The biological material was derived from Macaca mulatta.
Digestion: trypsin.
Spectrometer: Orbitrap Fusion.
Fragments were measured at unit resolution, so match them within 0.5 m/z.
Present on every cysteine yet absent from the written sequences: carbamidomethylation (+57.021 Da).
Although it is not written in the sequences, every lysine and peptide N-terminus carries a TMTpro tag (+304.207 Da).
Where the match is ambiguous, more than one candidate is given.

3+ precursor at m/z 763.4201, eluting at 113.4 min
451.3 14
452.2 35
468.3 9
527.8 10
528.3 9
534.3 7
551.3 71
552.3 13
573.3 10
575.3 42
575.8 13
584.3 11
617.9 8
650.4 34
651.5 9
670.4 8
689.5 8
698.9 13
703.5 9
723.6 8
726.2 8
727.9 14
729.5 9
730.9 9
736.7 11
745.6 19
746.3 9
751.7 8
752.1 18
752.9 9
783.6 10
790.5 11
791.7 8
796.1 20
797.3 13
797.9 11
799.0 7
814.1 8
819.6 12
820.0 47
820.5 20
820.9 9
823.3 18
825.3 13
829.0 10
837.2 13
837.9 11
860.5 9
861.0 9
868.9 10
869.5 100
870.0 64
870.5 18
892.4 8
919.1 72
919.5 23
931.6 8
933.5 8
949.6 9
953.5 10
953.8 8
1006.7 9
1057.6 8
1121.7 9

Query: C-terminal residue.
R = arginine.

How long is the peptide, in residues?
17 residues in total.

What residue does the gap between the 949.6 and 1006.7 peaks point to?
Peak-to-peak difference 57.1; matches glycine (G), residue mass 57.0.

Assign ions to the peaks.
y3 (452.2), y4 (551.3), y5 (650.4), y7 (892.4), y8 (949.6), y9 (1006.7), y10 (1121.7), y11²⁺ (617.9), b3 (689.5), b4 (790.5), b5 (953.5), b9²⁺ (670.4), b10²⁺ (698.9), b12²⁺ (820.0), b13²⁺ (869.5), b14²⁺ (919.1), b16²⁺ (1057.6), y4-NH3 (534.3), y4 13C (552.3), y5 13C (651.5)

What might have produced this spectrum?
  VWVTYTLDGGELVVNYR (prob. 0.90)

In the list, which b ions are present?
b3, b4, b5, b9, b10, b12, b13, b14 and b16.

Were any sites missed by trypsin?
There are none.